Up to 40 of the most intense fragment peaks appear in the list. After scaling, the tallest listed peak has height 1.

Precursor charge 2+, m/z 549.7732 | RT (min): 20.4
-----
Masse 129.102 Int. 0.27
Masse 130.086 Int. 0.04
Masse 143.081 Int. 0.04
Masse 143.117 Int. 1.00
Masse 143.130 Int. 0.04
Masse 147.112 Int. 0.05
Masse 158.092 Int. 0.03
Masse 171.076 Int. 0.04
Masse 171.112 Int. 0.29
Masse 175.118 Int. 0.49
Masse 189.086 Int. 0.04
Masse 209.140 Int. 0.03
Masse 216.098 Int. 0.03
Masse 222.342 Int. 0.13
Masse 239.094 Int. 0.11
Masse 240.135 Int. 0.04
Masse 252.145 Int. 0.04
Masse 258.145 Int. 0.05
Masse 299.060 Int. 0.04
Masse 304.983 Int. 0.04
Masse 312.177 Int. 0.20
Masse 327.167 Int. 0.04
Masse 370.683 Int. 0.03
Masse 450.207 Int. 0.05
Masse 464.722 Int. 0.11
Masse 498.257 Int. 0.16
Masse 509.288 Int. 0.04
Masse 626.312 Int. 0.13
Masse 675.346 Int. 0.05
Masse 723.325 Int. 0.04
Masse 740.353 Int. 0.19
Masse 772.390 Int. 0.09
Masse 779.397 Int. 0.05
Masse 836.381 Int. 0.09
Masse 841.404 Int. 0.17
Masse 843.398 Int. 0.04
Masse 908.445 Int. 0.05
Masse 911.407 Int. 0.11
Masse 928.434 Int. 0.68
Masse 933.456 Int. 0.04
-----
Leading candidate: AVSTNQWHR
Reliability: 0.99
Alternatives: none found
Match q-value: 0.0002 | Protein match: SEC23-interacting protein (Sec23ip, Q6NZC7) | Position in protein: 369-377 | Taxon: Mus musculus | Precursor neutral mass: 1097.532 Da | Stretches of unproven order: A1-V2
Assignments:
175.118: y1
312.177: y2
498.257: y3
626.312: y4
740.353: y5
370.683: y5(2+)
841.404: y6
928.434: y7
464.722: y7(2+)
171.112: b2
258.145: b3
158.092: y1-NH3
723.325: y5-NH3
911.407: y7-NH3
240.135: b3-H2O
143.117: a2
171.076: int(ST-H2O)
189.086: int(ST)
216.098: int(TN)

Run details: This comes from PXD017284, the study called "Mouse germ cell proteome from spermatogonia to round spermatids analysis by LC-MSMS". Sample source (organism): Mus musculus. The sample: material: male germ cells; fraction: fraction 3. Digestion enzyme: trypsin. Measured on Q Exactive HF (HCD).